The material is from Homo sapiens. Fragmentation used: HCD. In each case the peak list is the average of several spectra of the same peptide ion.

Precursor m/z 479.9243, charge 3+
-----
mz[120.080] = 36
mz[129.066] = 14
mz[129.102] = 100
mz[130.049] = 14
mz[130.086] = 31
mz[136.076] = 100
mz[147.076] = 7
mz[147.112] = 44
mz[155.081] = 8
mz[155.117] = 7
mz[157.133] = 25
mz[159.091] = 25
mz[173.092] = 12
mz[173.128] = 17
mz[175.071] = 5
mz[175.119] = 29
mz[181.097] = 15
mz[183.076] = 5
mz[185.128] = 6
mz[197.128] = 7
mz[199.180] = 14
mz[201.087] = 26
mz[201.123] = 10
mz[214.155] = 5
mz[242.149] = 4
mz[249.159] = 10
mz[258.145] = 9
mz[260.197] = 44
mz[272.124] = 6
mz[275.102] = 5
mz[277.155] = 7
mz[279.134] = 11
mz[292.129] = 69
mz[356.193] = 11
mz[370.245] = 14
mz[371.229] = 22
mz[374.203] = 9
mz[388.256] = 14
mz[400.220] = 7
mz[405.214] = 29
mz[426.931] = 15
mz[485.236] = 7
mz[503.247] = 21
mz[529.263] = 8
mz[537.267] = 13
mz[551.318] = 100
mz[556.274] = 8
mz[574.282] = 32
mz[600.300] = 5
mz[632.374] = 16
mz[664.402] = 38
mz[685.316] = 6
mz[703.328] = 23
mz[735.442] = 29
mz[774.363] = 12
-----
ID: SSKAEAEALYQIK
Match probability: 99%
Other possibilities: -
Modified residues: none; Elemental formula: C63H104N16O22; Matched intensity: 77%; Order not fixed by the main ion series: K3-A4
Peak assignments: 129.102: y1-H2O, 551.318: y4, 136.076: imm Y, 292.129: internal-YQ, 147.112: y1, 260.197: y2, 664.402: y5, 574.282: b6, 130.086: y1-NH3, 405.214: internal-LYQ, 735.442: y6, 201.087: internal-AE, 157.133: internal-AL-CO, 703.328: b7, 371.229: y3-NH3, 503.247: b5, 370.245: y3-H2O, 388.256: y3, 173.092: internal-AE-CO, 774.363: b8, 356.193: b4-H2O, 279.134: b6-NH3 2+, 249.159: internal-LY-CO, 374.203: b4, 556.274: b6-H2O, 277.155: internal-LY, 147.076: a2, 400.220: internal-KAEA, 485.236: b5-H2O, 272.124: internal-AEA, 685.316: b7-H2O, 185.128: internal-AL, 175.071: b2, 214.155: internal-QI-CO, 183.076: internal-AE-H2O, 242.149: internal-QI